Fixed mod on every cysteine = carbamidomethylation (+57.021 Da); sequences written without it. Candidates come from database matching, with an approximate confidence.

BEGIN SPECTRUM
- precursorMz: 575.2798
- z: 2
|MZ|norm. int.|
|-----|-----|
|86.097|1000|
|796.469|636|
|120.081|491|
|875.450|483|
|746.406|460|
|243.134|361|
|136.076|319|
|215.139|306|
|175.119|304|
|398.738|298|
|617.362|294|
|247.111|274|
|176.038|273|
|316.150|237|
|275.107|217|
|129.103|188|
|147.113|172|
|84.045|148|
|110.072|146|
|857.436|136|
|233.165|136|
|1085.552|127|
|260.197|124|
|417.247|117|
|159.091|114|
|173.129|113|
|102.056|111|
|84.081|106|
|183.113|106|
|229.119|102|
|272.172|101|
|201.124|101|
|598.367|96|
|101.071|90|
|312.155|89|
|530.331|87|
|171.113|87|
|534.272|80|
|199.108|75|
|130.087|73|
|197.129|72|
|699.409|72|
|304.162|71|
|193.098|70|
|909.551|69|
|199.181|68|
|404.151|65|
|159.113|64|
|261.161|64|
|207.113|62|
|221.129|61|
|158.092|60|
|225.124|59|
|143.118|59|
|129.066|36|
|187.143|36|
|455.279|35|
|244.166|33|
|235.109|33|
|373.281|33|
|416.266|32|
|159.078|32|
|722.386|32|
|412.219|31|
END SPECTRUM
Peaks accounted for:
175.119	y(1)
304.162	y(2)
417.247	y(3)
530.331	y(4)
617.362	y(5)
746.406	y(6)
875.450	y(7)
176.038	b(1)
275.107	b(2)
404.151	b(3)
158.092	y(1)-NH3
857.436	y(7)-H2O
247.111	a(2)
84.045	imm E-H2O
86.097	imm L/I
102.056	imm E
Best match: (fo)-M(ox)VEESLLER, 0.90
PTMs: formylation on the N-terminus and oxidation on M1
Formula: C47H80N12O19S
Monoisotopic mass: 1148.5383 Da
Precursor error: +5.8 ppm
Cleavages seen: 8 of 8
From protein: NADH-cytochrome b5 reductase (SMACR_08879, A0A8S9A0G8)
Protein's organism: Sordaria macrospora
Observed mass: 1148.545 Da

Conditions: Sampled organism(s): Sordaria macrospora. The study asks which proteins interact with the putative nucleoporin POM33 in Sordaria macrospora, and whether it anchors the STRIPAK complex. TagRFP-T pulldowns from a POM33-TagRFP-T complemented deletion strain were compared with a free TagRFP-T control strain, with three biological replicates in two independent experiments, followed by label-free quantification. Recorded for this sample: material: mycelium; medium: biomalt maize medium (BMM), liquid; time: 3 days growth; extract: anti-TagRFP-T pulldown, in-gel tryptic digest. The protein sample was treated with trypsin for digestion. For these measurements the instrument was Q Exactive HF. Where isotope peaks gave a fragment's charge, it was converted to its singly charged m/z.